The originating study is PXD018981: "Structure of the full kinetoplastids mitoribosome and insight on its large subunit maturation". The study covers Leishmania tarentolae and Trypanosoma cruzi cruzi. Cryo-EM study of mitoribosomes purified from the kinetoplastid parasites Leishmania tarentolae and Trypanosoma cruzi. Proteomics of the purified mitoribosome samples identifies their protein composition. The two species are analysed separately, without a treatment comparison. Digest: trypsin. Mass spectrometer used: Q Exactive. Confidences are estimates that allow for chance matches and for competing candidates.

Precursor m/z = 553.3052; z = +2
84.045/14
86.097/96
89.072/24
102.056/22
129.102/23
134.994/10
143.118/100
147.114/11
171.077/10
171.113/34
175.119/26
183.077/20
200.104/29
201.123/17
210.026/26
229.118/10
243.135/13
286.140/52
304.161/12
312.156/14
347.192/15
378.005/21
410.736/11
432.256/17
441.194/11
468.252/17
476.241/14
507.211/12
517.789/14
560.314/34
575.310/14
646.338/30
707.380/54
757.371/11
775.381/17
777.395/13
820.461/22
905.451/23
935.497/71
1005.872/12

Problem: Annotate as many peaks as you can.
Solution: 175.119 [y1 +R], 304.161 [y2 +E], 432.256 [y3 +K], 560.314 [y4 +Q], 707.380 [y5 +F], 820.461 [y6 +L], 410.736 [y6++], 935.497 [y7 +D], 468.252 [y7++], 517.789 [y8++ +V], 171.113 [b2 +AV], 286.140 [b3 +D], 143.118 [a2], 201.123 [DL-CO internal], 229.118 [DL internal], 84.045 [immonium E-H2O], 86.097 [immonium L/I], 102.056 [immonium E]

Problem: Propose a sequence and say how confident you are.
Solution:
- AVDLFQKER - 99%

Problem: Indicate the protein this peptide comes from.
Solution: Uncharacterized protein (C3747_15g54, A0A2V2XAQ4, Trypanosoma cruzi), residues 162 to 170; the same sequence is also encoded elsewhere (other genes: 2).